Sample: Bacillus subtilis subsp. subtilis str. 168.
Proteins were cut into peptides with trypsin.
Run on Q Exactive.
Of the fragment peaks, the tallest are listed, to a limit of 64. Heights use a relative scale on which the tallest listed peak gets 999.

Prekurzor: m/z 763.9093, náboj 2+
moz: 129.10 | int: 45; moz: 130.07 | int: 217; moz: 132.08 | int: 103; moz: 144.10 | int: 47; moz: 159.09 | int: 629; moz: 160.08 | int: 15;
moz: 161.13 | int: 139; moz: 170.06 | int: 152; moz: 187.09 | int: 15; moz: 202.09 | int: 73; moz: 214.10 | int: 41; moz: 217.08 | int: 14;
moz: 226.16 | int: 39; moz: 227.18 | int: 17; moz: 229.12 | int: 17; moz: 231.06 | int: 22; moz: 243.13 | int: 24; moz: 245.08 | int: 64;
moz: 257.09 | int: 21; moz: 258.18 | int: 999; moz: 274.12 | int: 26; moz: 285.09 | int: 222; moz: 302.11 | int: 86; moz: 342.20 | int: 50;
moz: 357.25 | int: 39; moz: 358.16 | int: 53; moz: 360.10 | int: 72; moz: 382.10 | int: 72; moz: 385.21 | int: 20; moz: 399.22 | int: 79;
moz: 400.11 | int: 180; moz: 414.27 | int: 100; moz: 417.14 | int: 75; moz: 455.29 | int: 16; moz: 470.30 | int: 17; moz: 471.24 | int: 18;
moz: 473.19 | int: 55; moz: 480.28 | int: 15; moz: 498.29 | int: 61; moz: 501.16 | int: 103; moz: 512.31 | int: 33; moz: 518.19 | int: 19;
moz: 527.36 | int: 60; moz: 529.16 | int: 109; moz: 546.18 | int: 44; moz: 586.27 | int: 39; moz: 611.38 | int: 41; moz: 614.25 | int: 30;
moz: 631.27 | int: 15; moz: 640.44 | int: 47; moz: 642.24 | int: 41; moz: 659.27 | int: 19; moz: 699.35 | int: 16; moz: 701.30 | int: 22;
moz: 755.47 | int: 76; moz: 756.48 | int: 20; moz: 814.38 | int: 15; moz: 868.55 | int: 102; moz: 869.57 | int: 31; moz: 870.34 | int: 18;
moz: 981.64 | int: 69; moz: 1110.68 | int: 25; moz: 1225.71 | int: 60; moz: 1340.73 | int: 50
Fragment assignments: no ion series assigned
Best candidate: no peptide assigned
Precursor neutral mass: 1525.804 Da